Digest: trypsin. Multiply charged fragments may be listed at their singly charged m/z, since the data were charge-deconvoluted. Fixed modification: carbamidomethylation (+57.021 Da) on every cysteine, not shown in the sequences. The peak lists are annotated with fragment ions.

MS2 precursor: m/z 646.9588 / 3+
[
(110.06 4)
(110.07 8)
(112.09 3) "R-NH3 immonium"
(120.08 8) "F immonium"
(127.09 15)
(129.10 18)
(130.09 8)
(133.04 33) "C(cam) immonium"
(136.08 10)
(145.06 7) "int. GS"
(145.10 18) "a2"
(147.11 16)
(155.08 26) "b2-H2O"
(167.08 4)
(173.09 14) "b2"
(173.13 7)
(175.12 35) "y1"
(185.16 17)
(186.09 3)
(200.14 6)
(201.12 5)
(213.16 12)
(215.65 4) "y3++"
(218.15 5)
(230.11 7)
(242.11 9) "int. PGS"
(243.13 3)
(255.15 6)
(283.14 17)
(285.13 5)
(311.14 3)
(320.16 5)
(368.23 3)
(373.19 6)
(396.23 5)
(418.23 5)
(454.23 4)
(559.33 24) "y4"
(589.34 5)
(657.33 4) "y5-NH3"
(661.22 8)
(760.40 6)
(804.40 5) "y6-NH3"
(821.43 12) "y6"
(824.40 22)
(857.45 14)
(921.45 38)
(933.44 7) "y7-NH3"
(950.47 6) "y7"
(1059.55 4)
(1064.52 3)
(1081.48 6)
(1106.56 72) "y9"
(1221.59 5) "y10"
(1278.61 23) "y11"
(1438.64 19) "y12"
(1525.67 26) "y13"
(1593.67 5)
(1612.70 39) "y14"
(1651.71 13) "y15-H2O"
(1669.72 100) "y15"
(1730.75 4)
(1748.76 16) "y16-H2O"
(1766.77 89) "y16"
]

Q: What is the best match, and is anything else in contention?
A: ATPGSSCGDGVEFDEVRR (firm)